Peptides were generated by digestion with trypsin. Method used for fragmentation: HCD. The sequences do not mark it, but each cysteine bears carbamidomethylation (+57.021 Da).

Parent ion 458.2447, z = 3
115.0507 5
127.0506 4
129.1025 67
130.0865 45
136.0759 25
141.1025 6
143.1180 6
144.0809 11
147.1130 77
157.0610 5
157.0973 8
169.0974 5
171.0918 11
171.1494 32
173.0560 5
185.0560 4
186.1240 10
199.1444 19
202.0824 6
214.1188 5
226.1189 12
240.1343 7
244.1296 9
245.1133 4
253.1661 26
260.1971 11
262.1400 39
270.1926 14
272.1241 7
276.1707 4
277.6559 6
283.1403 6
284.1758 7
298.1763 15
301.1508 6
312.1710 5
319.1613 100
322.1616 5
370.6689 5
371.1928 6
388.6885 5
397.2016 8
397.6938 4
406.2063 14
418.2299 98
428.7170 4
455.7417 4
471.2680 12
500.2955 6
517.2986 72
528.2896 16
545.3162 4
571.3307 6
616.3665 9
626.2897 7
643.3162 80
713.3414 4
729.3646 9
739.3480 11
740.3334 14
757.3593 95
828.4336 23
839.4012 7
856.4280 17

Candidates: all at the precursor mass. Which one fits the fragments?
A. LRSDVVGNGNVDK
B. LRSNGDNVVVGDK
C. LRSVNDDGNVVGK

The answer is LRSNGDNVVVGDK, option B. Matched b and y ions per candidate: 4 for A, 14 for B and 2 for C.

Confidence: firm, 99%
Peak labels: 129.1025: y1-H2O, 130.0865: y1-NH3, 147.1130: y1, 157.0973: int VG, 171.1494: int VV-CO, 173.0560: int GD, 186.1240: int NV-CO, 199.1444: int VV, 202.0824: int SN, 214.1188: int NV, 244.1296: y2-H2O, 245.1133: y2-NH3, 253.1661: b2-NH3, 262.1400: y2, 270.1926: b2, 272.1241: int VGD, 301.1508: y3-H2O, 319.1613: y3, 322.1616: b6++, 370.6689: b7-NH3++, 371.1928: int VVGD, 418.2299: y4, 428.7170: b8++, 471.2680: b4, 500.2955: a5, 517.2986: y5, 528.2896: b5, 616.3665: y6, 626.2897: b6-NH3, 643.3162: b6, 729.3646: a7, 739.3480: b7-H2O, 740.3334: b7-NH3, 757.3593: b7, 828.4336: a8, 839.4012: b8-NH3, 856.4280: b8